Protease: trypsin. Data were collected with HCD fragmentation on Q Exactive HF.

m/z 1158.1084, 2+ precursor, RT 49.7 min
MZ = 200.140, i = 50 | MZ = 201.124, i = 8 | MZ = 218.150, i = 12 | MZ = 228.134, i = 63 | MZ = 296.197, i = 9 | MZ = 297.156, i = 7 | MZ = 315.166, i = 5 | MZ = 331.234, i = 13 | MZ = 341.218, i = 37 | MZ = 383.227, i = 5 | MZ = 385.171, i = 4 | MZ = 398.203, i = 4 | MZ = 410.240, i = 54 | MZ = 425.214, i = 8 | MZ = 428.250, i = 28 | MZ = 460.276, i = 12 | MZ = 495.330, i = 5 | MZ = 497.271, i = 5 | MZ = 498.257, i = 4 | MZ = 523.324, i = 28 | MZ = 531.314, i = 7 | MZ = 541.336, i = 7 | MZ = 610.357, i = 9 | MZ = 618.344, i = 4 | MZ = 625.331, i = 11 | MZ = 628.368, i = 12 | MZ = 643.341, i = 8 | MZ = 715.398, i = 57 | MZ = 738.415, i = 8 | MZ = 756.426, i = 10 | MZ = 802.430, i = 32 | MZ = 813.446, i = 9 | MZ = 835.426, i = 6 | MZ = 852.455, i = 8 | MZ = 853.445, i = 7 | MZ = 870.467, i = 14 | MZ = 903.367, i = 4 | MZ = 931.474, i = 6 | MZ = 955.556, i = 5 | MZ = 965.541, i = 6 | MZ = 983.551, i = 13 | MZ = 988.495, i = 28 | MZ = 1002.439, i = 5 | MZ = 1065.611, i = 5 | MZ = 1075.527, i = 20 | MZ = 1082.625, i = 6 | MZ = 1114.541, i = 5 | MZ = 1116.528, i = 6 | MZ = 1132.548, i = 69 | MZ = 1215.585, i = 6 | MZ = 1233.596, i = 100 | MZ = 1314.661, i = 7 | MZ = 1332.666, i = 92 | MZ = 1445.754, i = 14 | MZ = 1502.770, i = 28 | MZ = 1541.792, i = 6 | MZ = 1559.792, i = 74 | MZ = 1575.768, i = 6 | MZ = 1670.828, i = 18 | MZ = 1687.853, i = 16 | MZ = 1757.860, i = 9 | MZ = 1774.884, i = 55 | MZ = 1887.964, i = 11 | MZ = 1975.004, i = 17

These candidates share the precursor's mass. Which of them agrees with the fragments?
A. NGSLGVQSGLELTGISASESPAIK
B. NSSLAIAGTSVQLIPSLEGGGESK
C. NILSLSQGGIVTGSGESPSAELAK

Chosen: C (NILSLSQGGIVTGSGESPSAELAK). b and y ions that find a matching peak: 3 for A, 0 for B and 30 for C.

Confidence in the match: 99%
Ion assignments: 1233.596 (y13), 1332.666 (y14), 1559.792 (y17), 1132.548 (y12), 228.134 (b2), 715.398 (y7), 1774.884 (y19), 410.240 (b4-H2O), 200.140 (a2), 341.218 (b3), 802.430 (y8), 1502.770 (y16), 428.250 (b4), 988.495 (y10), 523.324 (b5-H2O), 1075.527 (y11), 1670.828 (y18-NH3), 1975.004 (y21), 1687.853 (y18), 870.467 (b9), 1445.754 (y15), 983.551 (b10), 331.234 (y3), 460.276 (y4), 218.150 (y2), 628.368 (b6), 1887.964 (y20), 756.426 (b7), 813.446 (b8), 610.357 (b6-H2O), 1757.860 (y19-NH3), 852.455 (b9-H2O), 738.415 (b7-H2O), 201.124 (y2-NH3), 853.445 (b9-NH3), 541.336 (b5), 531.314 (y5), 1314.661 (y14-H2O), 931.474 (y9), 1082.625 (b11), 1541.792 (y17-H2O), 1215.585 (y13-H2O), 965.541 (b10-H2O), 835.426 (y18-H2O 2+), 955.556 (a10), 1114.541 (y12-H2O), 385.171 (int(PSAE)), 498.257 (int(PSAEL)), 618.344 (y6)